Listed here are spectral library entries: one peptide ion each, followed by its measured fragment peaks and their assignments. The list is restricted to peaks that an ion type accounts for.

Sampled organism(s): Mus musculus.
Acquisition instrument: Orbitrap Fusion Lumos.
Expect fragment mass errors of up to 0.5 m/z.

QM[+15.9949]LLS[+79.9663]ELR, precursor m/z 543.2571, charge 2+
175.1 74 y1
258.1 61 b2-H2O
270.2 27 y2-H2O
276.1 41 b2
288.3 34 y2
389.1 20 b3
417.2 32 y3
494.2 100 p-H3PO4^2
599.3 83 y5-H3PO4
600.2 31 y5-H3PO4+i
697.3 32 y5
712.4 33 y6-H3PO4
813.4 23 b7-H3PO4
Confidence: very high, 99%

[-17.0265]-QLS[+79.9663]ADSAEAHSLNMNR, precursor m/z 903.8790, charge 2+
175.1 36 y1
272.2 24 y2-NH3
289.2 22 y2
365.1 52 b4-H3PO4
420.2 19 y3
480.3 74 b5-H3PO4
481.2 19 b5-H3PO4+i
517.2 20 y4-NH3
534.2 30 y4
567.3 49 b6-H3PO4
568.3 19 b6-H3PO4+i
615.4 28 y11^2
647.4 45 y5
734.4 100 y6
735.4 60 y6+i
854.7 43 p-H3PO4^2
871.4 86 y7
872.4 43 y7+i
942.5 63 y8
943.5 36 y8+i
1071.5 39 y9
1072.5 24 y9+i
1142.6 25 y10
1229.7 21 y11
1230.6 17 y11+i
Confidence: high, 85%
Other possibilities: [-17.0265]-QLSADS[+79.9663]AEAHSLNMNR, very low, 15%

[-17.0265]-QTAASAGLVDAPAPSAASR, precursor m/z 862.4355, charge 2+
157.1 15 y1-H2O
175.2 24 y1
185.1 21 a2
244.1 23 y2-H2O
256.1 13 a3
266.1 28 b3-H2O
284.1 28 b3
327.2 32 a4
355.1 62 b4
356.2 21 b4+i
414.2 16 a5 or y9^2
424.2 46 b5-H2O
442.3 28 b5
495.3 48 b6-H2O
513.2 13 b6
552.2 19 b7-H2O
570.3 82 b7
571.3 34 b7+i
588.3 33 y6
589.3 14 y6+i
756.4 73 y8
757.4 43 y8+i
827.5 100 y9
828.5 34 y9+i
942.5 69 y10
943.4 34 y10+i
1041.5 56 y11
1042.6 20 y11+i
1154.6 12 y12
1211.7 30 y13
1212.6 26 y13+i
Confidence: very high, 99%